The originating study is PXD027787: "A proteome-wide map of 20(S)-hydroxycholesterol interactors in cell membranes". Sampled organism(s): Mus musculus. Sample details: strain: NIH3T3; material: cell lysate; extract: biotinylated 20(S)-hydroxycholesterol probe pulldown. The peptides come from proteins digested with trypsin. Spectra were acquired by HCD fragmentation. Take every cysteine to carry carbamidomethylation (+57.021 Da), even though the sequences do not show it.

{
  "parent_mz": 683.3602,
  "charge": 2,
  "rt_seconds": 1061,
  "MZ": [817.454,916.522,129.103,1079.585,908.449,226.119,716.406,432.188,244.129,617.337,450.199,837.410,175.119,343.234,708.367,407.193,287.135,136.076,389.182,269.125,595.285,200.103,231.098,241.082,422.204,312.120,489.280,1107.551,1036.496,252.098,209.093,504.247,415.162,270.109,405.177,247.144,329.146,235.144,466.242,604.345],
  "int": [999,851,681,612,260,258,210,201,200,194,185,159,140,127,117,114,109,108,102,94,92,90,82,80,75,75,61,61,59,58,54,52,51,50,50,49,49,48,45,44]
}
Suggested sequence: (carb)-DKYVTVQNTVR [high]
Mods: carbamylation on the N-terminus | Monoisotopic mass: 1364.7048 Da | Share of listed intensity explained: 57% | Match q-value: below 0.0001
Matched peaks: 817.454 [y7], 916.522 [y8], 1079.585 [y9], 716.406 [y6], 432.188 [b3-H2O], 617.337 [y5], 450.199 [b3], 175.119 [y1], 287.135 [b2], 136.076 [immonium Y], 269.125 [b2-H2O], 422.204 [a3], 489.280 [y4], 270.109 [b2-NH3], 604.345 [y10^2]